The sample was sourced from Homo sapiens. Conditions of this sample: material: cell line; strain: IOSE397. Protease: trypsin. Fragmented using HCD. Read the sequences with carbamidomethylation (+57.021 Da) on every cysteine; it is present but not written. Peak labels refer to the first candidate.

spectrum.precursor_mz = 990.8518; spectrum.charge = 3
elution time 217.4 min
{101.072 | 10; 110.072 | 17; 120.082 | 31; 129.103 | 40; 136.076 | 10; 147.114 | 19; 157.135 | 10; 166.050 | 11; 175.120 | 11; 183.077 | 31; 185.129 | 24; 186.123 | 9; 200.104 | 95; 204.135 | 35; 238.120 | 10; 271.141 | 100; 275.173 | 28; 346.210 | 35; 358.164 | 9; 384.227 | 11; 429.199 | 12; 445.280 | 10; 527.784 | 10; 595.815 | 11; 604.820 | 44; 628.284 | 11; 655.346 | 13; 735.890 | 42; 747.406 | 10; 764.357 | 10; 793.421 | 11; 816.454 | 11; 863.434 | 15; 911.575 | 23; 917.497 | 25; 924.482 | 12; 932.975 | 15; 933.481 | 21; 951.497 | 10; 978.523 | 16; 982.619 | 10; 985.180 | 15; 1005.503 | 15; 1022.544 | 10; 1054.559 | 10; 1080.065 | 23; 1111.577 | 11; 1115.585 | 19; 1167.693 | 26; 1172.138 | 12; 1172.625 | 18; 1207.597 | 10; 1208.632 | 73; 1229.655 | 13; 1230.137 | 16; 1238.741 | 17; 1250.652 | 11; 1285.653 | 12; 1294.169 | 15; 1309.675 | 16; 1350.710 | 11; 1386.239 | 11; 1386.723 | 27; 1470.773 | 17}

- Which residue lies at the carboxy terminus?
  Lysine (K).

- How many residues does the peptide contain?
  Residue count: 28.

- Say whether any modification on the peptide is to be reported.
  The answer is no.

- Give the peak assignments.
  101.072 (immonium Q), 110.072 (immonium H), 120.082 (immonium F), 129.103 (y1-H2O), 147.114 (y1), 157.135 (int AL-CO), 183.077 (b2-NH3), 185.129 (int AL), 186.123 (y2-H2O), 200.104 (b2), 204.135 (y2), 271.141 (b3), 275.173 (y3), 346.210 (y4), 358.164 (int LED), 384.227 (b4), 429.199 (int ALED), 445.280 (y5), 527.784 (y10(2+)), 595.815 (y12-H2O(2+)), 604.820 (y12(2+)), 655.346 (y13(2+)), 816.454 (y8), 917.497 (y9), 924.482 (y26(3+)), 985.180 (p-NH3(3+)), 1054.559 (y10), 1080.065 (y20(2+)), 1111.577 (y11), 1115.585 (y21(2+)), 1172.138 (y22(2+)), 1208.632 (y12), 1285.653 (y24-NH3(2+)), 1294.169 (y24(2+)), 1309.675 (y13), 1350.710 (y25(2+)), 1386.723 (b13)

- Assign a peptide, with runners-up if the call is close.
  1) AQALEDLAGFKELFQTPGHTEELVAAGK, 99%